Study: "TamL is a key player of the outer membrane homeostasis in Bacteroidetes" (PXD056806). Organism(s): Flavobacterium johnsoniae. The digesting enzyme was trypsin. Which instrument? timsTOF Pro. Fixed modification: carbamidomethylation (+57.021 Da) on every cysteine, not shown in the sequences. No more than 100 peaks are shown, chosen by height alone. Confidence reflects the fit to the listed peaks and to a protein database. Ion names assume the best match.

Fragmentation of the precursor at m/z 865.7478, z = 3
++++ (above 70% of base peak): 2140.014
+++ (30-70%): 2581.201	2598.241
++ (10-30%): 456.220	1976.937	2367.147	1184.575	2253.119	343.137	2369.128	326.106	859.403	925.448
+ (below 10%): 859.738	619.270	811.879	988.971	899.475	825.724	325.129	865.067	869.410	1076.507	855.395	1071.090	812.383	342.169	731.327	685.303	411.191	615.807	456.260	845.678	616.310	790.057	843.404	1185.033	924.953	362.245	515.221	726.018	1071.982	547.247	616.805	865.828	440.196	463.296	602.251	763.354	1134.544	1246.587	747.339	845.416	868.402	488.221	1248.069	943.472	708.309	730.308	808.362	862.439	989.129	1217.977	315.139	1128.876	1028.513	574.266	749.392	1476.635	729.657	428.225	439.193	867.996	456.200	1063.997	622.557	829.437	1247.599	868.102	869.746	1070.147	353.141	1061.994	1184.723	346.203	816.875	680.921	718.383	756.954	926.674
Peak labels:
y3 +SKK 362.245
y4 +T 463.296
y8 899.475
y9 +E 1028.513
y11^2+ +TT 615.807
y15^2+ 868.402
y16^2+ +L 924.953
y17 +Q 1976.937
y17^2+ 988.971
y18 +Y 2140.014
y19 +I 2253.119
y20 +N 2367.147
b3 +NNN 343.137
b4 +I 456.220
b6 +YQ 747.339
y15-H2O^2+ 859.403
y18-NH3^2+ 1061.994
b3-H2O 325.129
b3-NH3 326.106
b4-NH3 439.193
b5-NH3 602.251
b6-NH3 730.308
b7-NH3 843.404
a3 315.139
a4 428.225
y11^2+ iso1 616.310
Candidate: NNNIYQLNPYMTTEANHNTSKK
Probability correct: 99%
PTMs: none
Precursor error: +1.2 ppm
Bonds covered: 11 of 21
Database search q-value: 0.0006
From protein: TonB-linked outer membrane protein, SusC/RagA family (SAMN05444388_10231, A0A1M5IDF3)
Observed mass: 2594.222 Da
Termini: one end was not made by the enzyme